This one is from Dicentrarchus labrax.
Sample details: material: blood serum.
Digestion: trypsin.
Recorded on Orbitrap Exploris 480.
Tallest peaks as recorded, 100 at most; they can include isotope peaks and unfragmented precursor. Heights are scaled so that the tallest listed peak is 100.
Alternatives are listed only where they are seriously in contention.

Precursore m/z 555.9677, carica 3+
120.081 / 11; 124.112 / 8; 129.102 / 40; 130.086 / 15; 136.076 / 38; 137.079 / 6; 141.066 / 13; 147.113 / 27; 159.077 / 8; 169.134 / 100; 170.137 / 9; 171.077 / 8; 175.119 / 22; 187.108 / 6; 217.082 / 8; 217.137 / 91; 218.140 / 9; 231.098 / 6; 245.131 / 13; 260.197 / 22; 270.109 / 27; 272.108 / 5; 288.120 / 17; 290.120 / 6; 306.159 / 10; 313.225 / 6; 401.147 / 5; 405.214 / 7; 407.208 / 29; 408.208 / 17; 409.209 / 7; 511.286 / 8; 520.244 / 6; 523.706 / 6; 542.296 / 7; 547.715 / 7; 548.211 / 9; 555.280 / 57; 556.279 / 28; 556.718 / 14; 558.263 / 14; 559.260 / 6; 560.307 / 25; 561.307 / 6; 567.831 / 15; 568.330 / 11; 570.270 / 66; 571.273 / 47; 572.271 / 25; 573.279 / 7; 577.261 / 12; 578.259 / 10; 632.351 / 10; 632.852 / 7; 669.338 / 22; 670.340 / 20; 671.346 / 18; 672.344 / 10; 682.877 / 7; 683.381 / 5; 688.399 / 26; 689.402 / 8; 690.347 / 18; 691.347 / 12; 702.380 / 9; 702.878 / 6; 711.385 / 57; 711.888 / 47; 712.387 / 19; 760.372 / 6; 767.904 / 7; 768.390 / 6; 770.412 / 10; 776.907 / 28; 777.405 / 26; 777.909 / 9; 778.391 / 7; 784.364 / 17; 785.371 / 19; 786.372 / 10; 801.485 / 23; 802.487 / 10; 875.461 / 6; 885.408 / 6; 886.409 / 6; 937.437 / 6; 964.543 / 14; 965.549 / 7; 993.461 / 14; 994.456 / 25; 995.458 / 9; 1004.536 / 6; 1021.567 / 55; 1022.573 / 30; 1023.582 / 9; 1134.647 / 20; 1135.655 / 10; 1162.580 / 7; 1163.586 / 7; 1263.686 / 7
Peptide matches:
- IMGTELGYIKGNELK (prob. 99%)
PTMs: none; Elemental formula: C74H124N18O23S; Calculated mass: 1664.8807 Da; Precursor error: +0.3 ppm; Intensity explained: 51%; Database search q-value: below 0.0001; From protein: Vitellogenin domain-containing protein (pum2, A0A8C4GTF6); Protein's organism: Dicentrarchus labrax; Observed mass: 1664.881 Da
Fragment annotation: {"217.137": "a2", "711.385": "y13++", "1021.567": "y9", "711.888": "y13++ isotope", "129.102": "y1-H2O", "136.076": "Y immonium", "1022.573": "y9 isotope", "776.907": "y14++", "147.113": "y1", "270.109": "internal GTE-H2O", "777.405": "y14++ isotope", "688.399": "y6", "560.307": "y5", "801.485": "y7", "260.197": "y2", "1134.647": "y10", "712.387": "y13++ 2nd isotope", "288.120": "internal GTE", "567.831": "y10++", "130.086": "y1-NH3", "964.543": "y8", "245.131": "b2", "141.066": "internal GT-H2O", "568.330": "y10++ isotope", "1135.655": "y10 isotope", "632.351": "y11++", "802.487": "y7 isotope", "218.140": "a2 isotope", "702.380": "y13-H2O++", "777.909": "y14++ 2nd isotope", "1023.582": "y9 2nd isotope", "511.286": "y9++", "159.077": "internal GT", "689.402": "y6 isotope", "682.877": "y12++", "632.852": "y11++ isotope", "767.904": "y14-H2O++", "542.296": "y5-H2O", "1263.686": "y11", "965.549": "y8 isotope", "231.098": "internal TE", "1004.536": "y9-NH3", "702.878": "y13-H2O++ isotope", "768.390": "y14-NH3++", "561.307": "y5 isotope", "137.079": "Y immonium isotope", "683.381": "y12++ isotope"}
Probable second peptide in the scan: KFEDGLSTDVYTMR [z=3] - y1 175.119, y2 306.159, b3 405.214, y3 407.208, y4 570.270, b5 577.261, y5 669.338, b6 690.347, y6 784.364, y7 885.408